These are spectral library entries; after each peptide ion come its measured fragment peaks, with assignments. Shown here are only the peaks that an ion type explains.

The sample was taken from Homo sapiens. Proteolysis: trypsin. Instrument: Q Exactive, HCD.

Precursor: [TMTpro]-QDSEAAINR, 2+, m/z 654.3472
112.087	10	imm(R-NH3)
158.092	9	y1-NH3
175.119	61	y1
272.135	28	y2-NH3
288.119	8	SEA internal
289.161	11	y2
305.214	6	cleaved tag
359.156	9	SEAA internal
385.220	5	y3-NH3
402.247	5	y3
433.273	10	b1
473.283	10	y4
544.320	43	y5
548.300	22	b2
635.329	8	b3
760.394	100	y7
764.374	24	b4
835.412	25	b5
858.396	6	y8-NH3
875.423	15	y8
906.448	30	b6
1019.528	5	b7
Confidence: 99%